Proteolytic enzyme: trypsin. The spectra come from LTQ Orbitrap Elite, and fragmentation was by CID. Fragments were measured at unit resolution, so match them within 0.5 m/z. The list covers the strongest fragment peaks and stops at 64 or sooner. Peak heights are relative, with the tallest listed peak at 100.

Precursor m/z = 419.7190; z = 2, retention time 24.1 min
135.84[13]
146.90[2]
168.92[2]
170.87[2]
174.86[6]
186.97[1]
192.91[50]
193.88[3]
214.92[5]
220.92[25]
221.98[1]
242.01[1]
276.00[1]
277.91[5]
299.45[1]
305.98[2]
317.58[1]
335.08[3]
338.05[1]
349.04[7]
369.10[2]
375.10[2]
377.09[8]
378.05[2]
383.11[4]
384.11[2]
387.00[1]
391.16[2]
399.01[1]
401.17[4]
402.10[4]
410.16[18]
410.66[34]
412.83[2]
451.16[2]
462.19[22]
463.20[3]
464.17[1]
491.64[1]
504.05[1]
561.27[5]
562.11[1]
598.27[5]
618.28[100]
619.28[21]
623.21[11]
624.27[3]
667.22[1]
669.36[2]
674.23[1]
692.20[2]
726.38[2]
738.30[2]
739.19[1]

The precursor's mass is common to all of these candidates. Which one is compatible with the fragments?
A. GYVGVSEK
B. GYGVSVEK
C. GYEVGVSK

The answer is B, GYGVSVEK. In terms of matched b and y ions, the counts are 8 for A, 12 for B and 5 for C.

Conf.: very strong, 99%
Assignments: 135.84: imm(Y) | 146.90: y1 | 192.91: a2 | 220.92: b2 | 277.91: b3 | 377.09: b4 | 378.05: b4 isotope | 391.16: y7^2 | 410.66: prec-H2O^2 | 462.19: y4 | 463.20: y4 isotope | 561.27: y5 | 562.11: y5 isotope | 618.28: y6 | 619.28: y6 isotope | 692.20: b7